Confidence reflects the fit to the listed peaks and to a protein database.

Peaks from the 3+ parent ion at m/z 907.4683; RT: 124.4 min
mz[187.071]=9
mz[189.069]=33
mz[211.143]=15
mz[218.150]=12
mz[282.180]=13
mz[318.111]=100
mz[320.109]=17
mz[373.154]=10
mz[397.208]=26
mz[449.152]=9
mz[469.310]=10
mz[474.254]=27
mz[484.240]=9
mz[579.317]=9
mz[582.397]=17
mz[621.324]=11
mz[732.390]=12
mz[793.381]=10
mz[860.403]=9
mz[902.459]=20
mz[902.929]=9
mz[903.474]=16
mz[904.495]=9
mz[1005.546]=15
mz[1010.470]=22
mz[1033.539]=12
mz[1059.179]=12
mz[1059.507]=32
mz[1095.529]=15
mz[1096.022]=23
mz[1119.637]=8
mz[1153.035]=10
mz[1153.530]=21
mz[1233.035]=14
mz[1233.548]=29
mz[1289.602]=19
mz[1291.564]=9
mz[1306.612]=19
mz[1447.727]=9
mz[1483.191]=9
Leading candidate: IKNIIPFDQMTIDDLNEVFPETK
Confidence: 60%
Also possible: n/a
Peak annotations: 469.310 -> b4; 474.254 -> y4; 582.397 -> b5; 621.324 -> y5; 1289.602 -> y11-NH3; 1306.612 -> y11

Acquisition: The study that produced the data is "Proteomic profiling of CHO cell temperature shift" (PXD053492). Species sampled: Cricetulus griseus. Recorded for this sample: strain: CHO-K1 (monoclonal antibody producing); material: cells; medium: SFM-II; treatment: 37 °C (no shift). Digestion was done with trypsin. The instrument was Orbitrap Eclipse, and the fragmentation method was HCD.